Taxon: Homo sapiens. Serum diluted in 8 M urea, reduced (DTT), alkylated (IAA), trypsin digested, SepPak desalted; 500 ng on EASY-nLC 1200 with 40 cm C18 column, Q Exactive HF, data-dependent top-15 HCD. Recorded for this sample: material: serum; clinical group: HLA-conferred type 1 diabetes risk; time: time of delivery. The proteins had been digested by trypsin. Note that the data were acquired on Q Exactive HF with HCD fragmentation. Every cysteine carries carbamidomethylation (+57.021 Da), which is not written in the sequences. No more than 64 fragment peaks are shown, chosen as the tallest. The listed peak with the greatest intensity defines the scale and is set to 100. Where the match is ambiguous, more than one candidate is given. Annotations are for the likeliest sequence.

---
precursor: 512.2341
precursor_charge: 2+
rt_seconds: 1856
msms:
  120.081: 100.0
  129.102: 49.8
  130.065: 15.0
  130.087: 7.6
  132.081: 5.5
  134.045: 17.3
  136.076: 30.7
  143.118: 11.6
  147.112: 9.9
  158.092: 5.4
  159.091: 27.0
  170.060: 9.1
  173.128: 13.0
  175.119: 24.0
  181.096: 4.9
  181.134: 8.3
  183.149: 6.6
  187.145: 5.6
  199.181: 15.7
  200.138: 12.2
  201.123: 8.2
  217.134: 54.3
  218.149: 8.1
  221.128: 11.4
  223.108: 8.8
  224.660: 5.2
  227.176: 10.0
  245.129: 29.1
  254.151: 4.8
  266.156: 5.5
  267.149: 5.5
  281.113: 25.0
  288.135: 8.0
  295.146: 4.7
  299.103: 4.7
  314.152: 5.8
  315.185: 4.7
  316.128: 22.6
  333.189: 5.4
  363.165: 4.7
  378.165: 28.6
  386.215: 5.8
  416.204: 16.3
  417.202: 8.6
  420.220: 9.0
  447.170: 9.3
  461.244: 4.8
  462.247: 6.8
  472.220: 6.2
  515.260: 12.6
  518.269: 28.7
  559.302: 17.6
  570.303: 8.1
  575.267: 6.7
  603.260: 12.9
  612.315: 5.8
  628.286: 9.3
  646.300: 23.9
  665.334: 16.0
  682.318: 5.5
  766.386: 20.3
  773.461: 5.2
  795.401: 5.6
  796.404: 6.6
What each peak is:
immonium F 120.081
y1 134.045
immonium W 159.091
b2 200.138
y2 281.113
y3 378.165
b3 386.215
internal-WEM 447.170
b4 515.260
internal-KWEM 575.267
b5-H2O 628.286
b5 646.300
Sequence: AKWEMPFD (firm)
Calculated mass: 1022.4532 Da; Share of listed intensity explained: 31%; Species: Homo sapiens; Neutral mass: 1022.454 Da; Termini: one end was not made by the enzyme; Residues whose order the peaks leave open: A1-K2